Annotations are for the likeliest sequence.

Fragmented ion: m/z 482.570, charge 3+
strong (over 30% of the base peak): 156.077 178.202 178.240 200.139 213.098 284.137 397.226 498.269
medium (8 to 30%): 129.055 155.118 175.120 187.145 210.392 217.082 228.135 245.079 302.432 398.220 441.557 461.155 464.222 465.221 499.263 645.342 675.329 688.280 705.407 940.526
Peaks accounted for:
156.077 y1
200.139 a2
213.098 y2
217.082 int TD
228.135 b2
245.079 int DE
284.137 y3
397.226 y4
461.155 int TDED
498.269 y5
645.342 y6
688.280 b6
What it could be:
- NLTDEDLFTIAGH, 0.99
Calculated mass: 1444.6834 Da | Intensity explained: 57% | Bonds covered: 8 of 12 | Measured neutral mass: 1444.688 Da | Specificity: one end was not made by the enzyme | Residues whose order the peaks leave open: N1-L2, T3-D6

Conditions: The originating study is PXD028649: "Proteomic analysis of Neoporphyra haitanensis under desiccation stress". The origin of the sample is Pyropia haitanensis. Experimental condition: material: thalli; treatment: hydrated (control). Digestion of the proteins employed trypsin. Instrument: Orbitrap Fusion Lumos (fragmentation by HCD).